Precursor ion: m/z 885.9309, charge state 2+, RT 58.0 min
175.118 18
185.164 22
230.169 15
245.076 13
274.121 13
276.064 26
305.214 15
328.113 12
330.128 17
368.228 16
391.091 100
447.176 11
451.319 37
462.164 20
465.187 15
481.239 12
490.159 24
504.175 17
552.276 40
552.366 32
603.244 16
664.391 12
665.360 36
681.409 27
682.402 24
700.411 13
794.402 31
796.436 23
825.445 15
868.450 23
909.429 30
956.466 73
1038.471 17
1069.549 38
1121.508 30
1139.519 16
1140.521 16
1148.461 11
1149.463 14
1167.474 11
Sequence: VLC[+57.0215]DDVIC[+57.0215]DETK[+304.2071] 99%
Calculated mass: 1769.8500 Da
Precursor mass error: -1.6 ppm
Explained intensity: 46%
Bond coverage: 7 of 11
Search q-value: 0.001
Protein match: Collagen alpha-1(I) chain (COL1A1, P02452)
Protein positions: 68-79
Taxon: Homo sapiens
Ion assignments: 185.164 [a2], 305.214 [cleaved tag], 330.128 [int(DDV)], 391.091 [int(C[+57.0215]DD)], 451.319 [y1], 490.159 [int(C[+57.0215]DDV)], 504.175 [int(LC[+57.0215]DD)], 552.366 [y2], 603.244 [b5], 681.409 [y3], 796.436 [y4], 956.466 [y5], 1069.549 [y6]

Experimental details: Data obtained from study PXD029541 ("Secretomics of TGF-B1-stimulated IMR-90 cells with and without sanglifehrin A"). Source organism: Homo sapiens. The study asks whether the natural product sanglifehrin A, which targets the collagen chaperone cyclophilin B, reduces collagen secretion by activated myofibroblasts. The secreted proteins of TGF-beta1-stimulated IMR-90 lung fibroblasts, with and without sanglifehrin A, were profiled by TMT-labelled quantitative proteomics. Each run holds a fraction of one multiplexed pool. The sample: strain: IMR-90; material: lung fibroblast culture supernatant (secretome); method: TMT multiplexed, Orbitrap Fusion Lumos; extract: tryptic peptides. Peptides were produced with trypsin as the protease.